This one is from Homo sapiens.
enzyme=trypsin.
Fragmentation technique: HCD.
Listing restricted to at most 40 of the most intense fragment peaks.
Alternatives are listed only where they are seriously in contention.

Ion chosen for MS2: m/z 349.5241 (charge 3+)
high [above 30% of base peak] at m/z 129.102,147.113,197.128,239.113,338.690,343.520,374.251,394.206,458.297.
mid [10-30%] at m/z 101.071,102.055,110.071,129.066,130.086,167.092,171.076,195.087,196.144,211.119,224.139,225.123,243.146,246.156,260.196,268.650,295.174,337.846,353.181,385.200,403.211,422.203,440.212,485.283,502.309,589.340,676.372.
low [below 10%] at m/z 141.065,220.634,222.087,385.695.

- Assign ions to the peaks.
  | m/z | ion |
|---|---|
| 147.113 | y1 +K |
| 374.251 | y3 +AR |
| 502.309 | y4 +Q |
| 589.340 | y5 +S |
| 295.174 | y5^2+ |
| 676.372 | y6 +S |
| 338.690 | y6^2+ |
| 403.211 | y7^2+ +E |
| 129.102 | y1-18 |
| 130.086 | y1-17 |
| 485.283 | y4-17 |
| 243.146 | y4-17^2+ |
| 394.206 | y7-18^2+ |
| 224.139 | b2-18 |
| 225.123 | b2-17 |
| 353.181 | b3-18 |
| 440.212 | b4-18 |
| 101.071 | a1 |
| 343.520 | p-18^3+ |
| 102.055 | imm E |

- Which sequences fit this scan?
  QLESSQARK, near certain

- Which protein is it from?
  E3 ubiquitin-protein ligase UBR4 (UBR4, Q5T4S7), residues 1387 to 1395.

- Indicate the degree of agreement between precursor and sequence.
  Computed m/z 349.5245, giving -1.1 ppm error.

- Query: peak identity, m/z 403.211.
  That peak, m/z 403.211, is y7^2+: the last 7 residues (ESSQARK), charge 2+.